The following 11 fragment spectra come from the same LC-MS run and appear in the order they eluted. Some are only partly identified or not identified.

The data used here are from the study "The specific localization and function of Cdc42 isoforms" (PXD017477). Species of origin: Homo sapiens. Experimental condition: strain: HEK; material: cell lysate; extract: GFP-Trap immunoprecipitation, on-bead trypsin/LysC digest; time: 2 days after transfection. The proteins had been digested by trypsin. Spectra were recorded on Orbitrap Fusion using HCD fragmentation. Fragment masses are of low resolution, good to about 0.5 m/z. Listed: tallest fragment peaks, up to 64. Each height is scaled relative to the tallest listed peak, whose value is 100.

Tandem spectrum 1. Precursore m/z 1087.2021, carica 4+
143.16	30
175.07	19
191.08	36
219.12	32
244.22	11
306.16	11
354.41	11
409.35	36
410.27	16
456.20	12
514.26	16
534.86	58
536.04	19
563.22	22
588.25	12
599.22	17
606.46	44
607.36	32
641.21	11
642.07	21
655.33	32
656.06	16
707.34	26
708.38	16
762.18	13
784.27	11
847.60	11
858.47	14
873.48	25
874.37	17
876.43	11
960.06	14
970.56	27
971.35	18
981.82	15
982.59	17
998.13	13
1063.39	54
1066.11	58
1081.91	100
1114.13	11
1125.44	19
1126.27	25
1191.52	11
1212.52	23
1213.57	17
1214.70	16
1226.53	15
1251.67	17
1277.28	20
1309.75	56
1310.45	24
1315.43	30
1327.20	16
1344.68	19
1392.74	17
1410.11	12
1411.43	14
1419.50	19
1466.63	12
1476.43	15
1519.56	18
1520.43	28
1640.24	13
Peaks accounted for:
y9^2	534.86
y12-98^2	606.46
a2	191.08
y3	409.35
b2	219.12
y12^2	655.33
y9-98	970.56
y6	707.34
y8-98	873.48
y22-98^2 or b32^3	1126.27
y11	1212.52
y10^2	563.22
y10	1125.44
y1	175.07
b28^2	1519.56
y11 isotope	1213.57
y7	874.37
y10-98^2	514.26
y28^2	1476.43
y6^2	354.41
b3	306.16
b8	876.43
What it could be:
  SMSDPDQDFDKEPDSDSTKHSTPSNSSNPSGPPS[Phospho]PNSPHR (probable)
Protein: Serine/threonine-protein kinase MRCK beta (CDC42BPB, Q9Y5S2)

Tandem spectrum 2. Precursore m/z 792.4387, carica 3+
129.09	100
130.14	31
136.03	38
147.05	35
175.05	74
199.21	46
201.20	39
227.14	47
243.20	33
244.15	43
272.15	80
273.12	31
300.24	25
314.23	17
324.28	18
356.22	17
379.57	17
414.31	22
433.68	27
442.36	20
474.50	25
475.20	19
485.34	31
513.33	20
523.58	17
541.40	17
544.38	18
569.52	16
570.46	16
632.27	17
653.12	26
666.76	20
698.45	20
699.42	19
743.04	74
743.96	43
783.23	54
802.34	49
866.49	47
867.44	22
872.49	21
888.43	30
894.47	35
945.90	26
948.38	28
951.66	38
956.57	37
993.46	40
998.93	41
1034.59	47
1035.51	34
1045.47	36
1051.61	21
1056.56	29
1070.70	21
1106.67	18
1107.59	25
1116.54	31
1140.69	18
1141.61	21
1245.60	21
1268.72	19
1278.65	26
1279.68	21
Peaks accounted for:
y1-18	129.09
y2-17	227.14
y2	244.15
b9	993.46
a2	201.20
y8	956.57
b8	894.47
y1	147.05
y7^2	414.31
y9-18	1051.61
y6	698.45
y4	442.36
y11	1268.72
y10	1140.69
b10	1106.67
What it could be:
  EVPRAPEDVIQALEEKKPTPK isolated at M+1 (secure)
Protein: RNA N(6)-adenosine-methyltransferase METTL16 (METTL16, Q86W50)

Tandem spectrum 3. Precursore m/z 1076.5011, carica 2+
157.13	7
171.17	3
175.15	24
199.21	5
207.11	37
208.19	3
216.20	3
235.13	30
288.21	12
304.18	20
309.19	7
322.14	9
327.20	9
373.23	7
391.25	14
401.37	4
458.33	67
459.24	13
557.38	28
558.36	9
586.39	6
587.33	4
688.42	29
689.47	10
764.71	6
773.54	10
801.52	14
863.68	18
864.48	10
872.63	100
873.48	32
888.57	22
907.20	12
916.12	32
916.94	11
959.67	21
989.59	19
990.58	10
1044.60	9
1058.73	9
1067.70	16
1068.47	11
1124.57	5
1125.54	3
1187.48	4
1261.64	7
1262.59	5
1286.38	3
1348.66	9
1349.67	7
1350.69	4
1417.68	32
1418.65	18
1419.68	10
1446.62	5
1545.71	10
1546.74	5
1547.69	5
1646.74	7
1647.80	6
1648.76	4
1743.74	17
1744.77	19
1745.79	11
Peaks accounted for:
y16^2	872.63
y4	458.33
a2	207.11
y13	1417.68
y17^2	916.12
b2	235.13
y6	688.42
y5	557.38
y1	175.15
y8	888.57
y18^2	959.67
b3-18	304.18
y16 isotope	1744.77
y9	989.59
y13 isotope	1418.65
y16	1743.74
p-18^2	1067.70
y7	801.52
b4-18	391.25
y4 isotope	459.24
y17-18^2 or b9	907.20
y2	288.21
y14^2	773.54
y9 isotope	990.58
y14	1545.71
y6 isotope	689.47
b3	322.14
y5 isotope	558.36
y15	1646.74
y1-18	157.13
y15 isotope	1647.80
b14-18	1446.62
y14 isotope	1546.74
y3	401.37
What it could be:
  SFSSPTQCS[-18.0106]H[+15.9949]CTSLMVGLIR (uncertain)

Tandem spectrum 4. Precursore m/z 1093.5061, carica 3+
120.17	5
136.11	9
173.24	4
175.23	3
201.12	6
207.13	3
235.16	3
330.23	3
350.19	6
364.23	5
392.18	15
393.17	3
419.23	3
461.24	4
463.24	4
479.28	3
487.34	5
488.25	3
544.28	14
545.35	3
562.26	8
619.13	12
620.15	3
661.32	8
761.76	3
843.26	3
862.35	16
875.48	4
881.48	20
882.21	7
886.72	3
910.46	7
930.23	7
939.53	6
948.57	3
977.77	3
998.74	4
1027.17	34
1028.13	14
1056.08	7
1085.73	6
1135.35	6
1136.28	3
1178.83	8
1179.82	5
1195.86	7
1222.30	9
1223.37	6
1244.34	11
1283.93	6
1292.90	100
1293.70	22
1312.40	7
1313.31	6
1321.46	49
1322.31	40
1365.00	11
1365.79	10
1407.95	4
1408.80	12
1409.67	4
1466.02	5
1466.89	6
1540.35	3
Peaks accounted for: nothing assigned
What it could be: not identified

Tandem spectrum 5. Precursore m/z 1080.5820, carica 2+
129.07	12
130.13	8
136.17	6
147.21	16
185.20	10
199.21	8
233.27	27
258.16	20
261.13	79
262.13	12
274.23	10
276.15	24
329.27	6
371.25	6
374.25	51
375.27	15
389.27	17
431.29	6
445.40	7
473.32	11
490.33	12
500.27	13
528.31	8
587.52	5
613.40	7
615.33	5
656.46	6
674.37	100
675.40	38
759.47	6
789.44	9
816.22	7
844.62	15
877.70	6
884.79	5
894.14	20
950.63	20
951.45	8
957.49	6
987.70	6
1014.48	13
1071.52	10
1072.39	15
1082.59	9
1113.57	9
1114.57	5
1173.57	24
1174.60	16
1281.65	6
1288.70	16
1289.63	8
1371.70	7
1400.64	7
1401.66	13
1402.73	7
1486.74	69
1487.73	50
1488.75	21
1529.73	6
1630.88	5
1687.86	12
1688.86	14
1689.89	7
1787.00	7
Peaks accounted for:
y6	674.37
b2	261.13
b13	1486.74
b3	374.25
b13 isotope	1487.73
y6 isotope	675.40
a2	233.27
y10	1173.57
y2	276.15
y17^2	950.63
y2-18	258.16
y16^2	894.14
y3	389.27
y1	147.21
y11	1288.70
y10 isotope	1174.60
p-17^2	1072.39
y15^2 or a8	844.62
b3 isotope	375.27
y15 isotope	1688.86
y12	1401.66
y1-18	129.07
y15	1687.86
y4	490.33
b4	473.32
p-18^2	1071.52
y7	789.44
b10-18	1082.59
y11 isotope	1289.63
b12	1371.70
y16	1787.00
b6-18	613.40
a4	445.40
y12 isotope	1402.73
y13	1529.73
y3-18	371.25
b7	759.47
y6-18	656.46
b9	987.70
y10^2	587.52
y14	1630.88
What it could be:
  FLLVGTQIDLRDDPSTIEK (secure)
Protein: Cell division control protein 42 homolog (CDC42, P60953)

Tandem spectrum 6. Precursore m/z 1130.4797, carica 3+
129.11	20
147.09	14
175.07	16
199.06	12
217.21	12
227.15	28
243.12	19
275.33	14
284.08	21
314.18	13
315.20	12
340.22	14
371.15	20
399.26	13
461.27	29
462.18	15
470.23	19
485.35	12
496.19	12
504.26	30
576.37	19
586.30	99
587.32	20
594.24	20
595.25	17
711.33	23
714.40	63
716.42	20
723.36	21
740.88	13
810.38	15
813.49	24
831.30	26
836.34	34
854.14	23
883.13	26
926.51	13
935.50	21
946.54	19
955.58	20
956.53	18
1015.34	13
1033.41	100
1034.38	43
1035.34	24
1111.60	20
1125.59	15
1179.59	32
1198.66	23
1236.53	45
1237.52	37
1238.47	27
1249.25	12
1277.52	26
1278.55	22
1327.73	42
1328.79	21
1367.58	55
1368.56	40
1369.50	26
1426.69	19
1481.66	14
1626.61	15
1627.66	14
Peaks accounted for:
b9	1033.41
y12	1367.58
y22^2	1236.53
b9 isotope	1034.38
y12 isotope	1368.56
b4	504.26
y3	461.27
b7	831.30
b11	1277.52
y15^2	854.14
b11 isotope	1278.55
b17^2	955.58
b6	716.42
y1-18	129.11
y4	576.37
b17-18^2	946.54
b14	1626.61
y2	275.33
b14 isotope	1627.66
y1	147.09
y13^2	740.88
b9-18	1015.34
What it could be:
  MRSEPDDSDPFSFDGPEIM[+15.9949]GCT[-18.0106]GCQIDWKK (outside chance)
  MRSEPDDSDPFSFDGPE[-18.0106]IM[+15.9949]GCTGCQIDWKK (outside chance)

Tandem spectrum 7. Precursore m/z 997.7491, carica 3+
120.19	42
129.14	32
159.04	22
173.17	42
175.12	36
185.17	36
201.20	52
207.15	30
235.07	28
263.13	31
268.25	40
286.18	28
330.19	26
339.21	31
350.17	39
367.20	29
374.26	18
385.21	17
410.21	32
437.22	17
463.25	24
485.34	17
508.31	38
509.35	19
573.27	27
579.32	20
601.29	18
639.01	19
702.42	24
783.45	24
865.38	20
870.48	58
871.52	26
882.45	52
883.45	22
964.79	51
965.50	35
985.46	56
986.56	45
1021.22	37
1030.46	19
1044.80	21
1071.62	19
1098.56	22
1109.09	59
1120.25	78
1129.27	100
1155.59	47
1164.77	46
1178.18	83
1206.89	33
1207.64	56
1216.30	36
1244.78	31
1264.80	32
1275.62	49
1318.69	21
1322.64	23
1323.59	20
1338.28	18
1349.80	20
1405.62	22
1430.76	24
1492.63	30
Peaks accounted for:
y22-98^2 or y21^2	1129.27
y22^2	1178.18
y8	870.48
y9	985.46
y25^3	882.45
b2	201.20
p-98^3	964.79
y11	1155.59
y9 isotope	986.56
a2	173.17
imm F	120.19
y1	175.12
y24-98^2	1216.30
b23^2	1206.89
y14	1492.63
y8 isotope	871.52
b3-18	330.19
b4	463.25
y27-18^2	1430.76
y7	783.45
y25^2	1322.64
y13	1405.62
y10	1098.56
y12	1318.69
y5	579.32
y17^3	601.29
What it could be:
  LSFDSSPTSS[+79.9663]TDGHSSYGLDSGFCTISR (outside chance)
  LSFDSSPTSST[+79.9663]DGHSSYGLDSGFCTISR (outside chance)
  LSFDSSPTSSTDGHS[+79.9663]SYGLDSGFCTISR (outside chance)
  LSFDSSPTS[+79.9663]STDGHSSYGLDSGFCTISR (outside chance)

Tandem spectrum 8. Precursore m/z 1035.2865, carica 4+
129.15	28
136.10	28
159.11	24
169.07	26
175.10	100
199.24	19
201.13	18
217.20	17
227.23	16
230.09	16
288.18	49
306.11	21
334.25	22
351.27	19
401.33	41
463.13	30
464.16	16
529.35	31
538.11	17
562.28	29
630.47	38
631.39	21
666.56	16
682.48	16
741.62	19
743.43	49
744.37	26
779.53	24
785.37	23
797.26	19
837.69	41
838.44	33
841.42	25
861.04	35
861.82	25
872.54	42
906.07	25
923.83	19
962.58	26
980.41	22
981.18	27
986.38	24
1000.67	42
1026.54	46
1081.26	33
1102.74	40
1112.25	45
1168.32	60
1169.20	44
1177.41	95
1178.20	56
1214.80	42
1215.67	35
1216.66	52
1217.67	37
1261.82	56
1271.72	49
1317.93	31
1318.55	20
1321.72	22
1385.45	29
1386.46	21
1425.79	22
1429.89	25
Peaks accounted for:
y1	175.10
b22^2	1177.41
y10	1216.66
y6	743.43
y2	288.18
b19^2	1026.54
y8	1000.67
y7	872.54
y3	401.33
b16^2	837.69
y5	630.47
y10 isotope	1217.67
b25^2	1317.93
y4	529.35
y6 isotope	744.37
b18^2	962.58
b24^3	841.42
b17^2	906.07
b22^3	785.37
b27^2	1425.79
b3-18	334.25
b37^3	1321.72
y3^2	201.13
b10^2	538.11
b12^2	666.56
What it could be:
  TLHREPPAGDQEGTALHLQTSLPALSEADTQELTQILR isolated at M+1 (secure)
Protein: Synaptosomal-associated protein 47 (SNAP47, Q5SQN1)

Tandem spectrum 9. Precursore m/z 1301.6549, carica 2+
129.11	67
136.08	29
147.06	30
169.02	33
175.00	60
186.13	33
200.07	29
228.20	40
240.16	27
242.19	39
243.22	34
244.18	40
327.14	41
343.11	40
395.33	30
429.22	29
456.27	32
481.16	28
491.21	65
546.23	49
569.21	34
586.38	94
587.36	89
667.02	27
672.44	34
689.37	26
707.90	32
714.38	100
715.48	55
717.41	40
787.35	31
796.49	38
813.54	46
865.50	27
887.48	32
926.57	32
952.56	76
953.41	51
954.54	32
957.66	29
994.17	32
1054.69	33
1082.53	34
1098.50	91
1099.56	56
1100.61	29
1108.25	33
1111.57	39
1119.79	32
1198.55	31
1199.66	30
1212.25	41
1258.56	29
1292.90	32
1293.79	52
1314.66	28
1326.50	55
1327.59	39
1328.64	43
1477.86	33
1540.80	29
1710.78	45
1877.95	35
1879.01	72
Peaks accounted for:
y9	1098.50
y4	491.21
y1	175.00
y9 isotope	1099.56
y15	1710.78
b3	343.11
b2	228.20
y6	717.41
y11	1327.59
b4	456.27
p-18^2	1292.90
b12-17	1258.56
a2	200.07
y13	1540.80
b6-17	689.37
What it could be:
  VQDLFCSVGLNVN[+0.9840]NPHFLIMQGR (uncertain)
  VQDLFCSVGLNVNN[+0.9840]PHFLIMQGR (outside chance)
  VQDLFCSVGLN[+0.9840]VNNPHFLIMQGR (outside chance)
Protein: Structural maintenance of chromosomes protein 2 (SMC2, O95347)

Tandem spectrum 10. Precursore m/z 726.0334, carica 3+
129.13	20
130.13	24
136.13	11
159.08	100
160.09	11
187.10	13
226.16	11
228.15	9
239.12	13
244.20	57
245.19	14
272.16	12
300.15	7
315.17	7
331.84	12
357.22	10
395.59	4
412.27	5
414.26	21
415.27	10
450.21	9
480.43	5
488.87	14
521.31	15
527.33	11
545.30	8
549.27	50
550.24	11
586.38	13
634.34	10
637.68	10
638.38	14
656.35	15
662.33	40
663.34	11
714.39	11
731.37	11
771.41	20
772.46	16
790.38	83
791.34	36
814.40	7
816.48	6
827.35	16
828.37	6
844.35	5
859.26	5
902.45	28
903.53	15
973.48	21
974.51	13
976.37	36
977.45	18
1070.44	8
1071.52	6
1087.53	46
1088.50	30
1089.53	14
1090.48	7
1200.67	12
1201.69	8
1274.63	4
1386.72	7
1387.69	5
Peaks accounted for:
imm W	159.08
b7	790.38
y2	244.20
b5	549.27
y10	1087.53
b6	662.33
b8	976.37
b7 isotope	791.34
y10 isotope	1088.50
y8	902.45
y1-17	130.13
y4	414.26
y9	973.48
y7	771.41
y1-18	129.13
b8 isotope	977.45
y6	656.35
y8 isotope	903.53
b8^2	488.87
y9 isotope	974.51
b2	239.12
y11	1200.67
b6^2	331.84
y5	527.33
b6 isotope	663.34
b5 isotope	550.24
y2-18	226.16
a6	634.34
y3	357.22
b11^2	637.68
b4	450.21
b9^2	545.30
y11 isotope	1201.69
y10-17	1070.44
y12	1386.72
y14^2	814.40
b14-18^2	816.48
b7^2	395.59
b11	1274.63
What it could be:
  HTD[Dehydrated]NVIQWLNAMDEIGLPK (probable)
Protein: Ras GTPase-activating-like protein IQGAP1 (IQGAP1, P46940)

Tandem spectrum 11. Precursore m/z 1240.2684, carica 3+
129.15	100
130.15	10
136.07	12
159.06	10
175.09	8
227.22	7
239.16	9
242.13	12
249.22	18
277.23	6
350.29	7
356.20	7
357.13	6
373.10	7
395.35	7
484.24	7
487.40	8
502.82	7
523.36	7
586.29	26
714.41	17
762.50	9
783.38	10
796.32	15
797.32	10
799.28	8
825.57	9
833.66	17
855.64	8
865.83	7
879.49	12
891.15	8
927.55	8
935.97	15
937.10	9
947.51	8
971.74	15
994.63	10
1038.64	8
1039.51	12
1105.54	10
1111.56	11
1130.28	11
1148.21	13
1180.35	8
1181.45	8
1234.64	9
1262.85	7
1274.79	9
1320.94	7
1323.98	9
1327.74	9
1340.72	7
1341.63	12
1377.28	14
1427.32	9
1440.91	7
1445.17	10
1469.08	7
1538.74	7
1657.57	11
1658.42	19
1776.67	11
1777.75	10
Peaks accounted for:
y1-18	129.15
a2	249.22
b17^2	935.97
b18^2	971.74
y30^3 or y19-17^2	1148.21
imm Y	136.07
b16^2	879.49
y14	1776.67
y29^2	1657.57
y29^3	1105.54
y14 isotope	1777.75
y6	783.38
b9	1038.64
y23^2	1340.72
y4	523.36
b4-18	484.24
y3	395.35
b2	277.23
What it could be:
  YLKPSGNMFPTIGDVHLAPFTDEQLYMEQFTK isolated at M+1 (favoured)
  YLKPSGNMFPTIGDVHLAPFTDEQ[Deamidated]LYMEQFTK (outside chance)
Protein: Histone-arginine methyltransferase CARM1 (CARM1, Q86X55)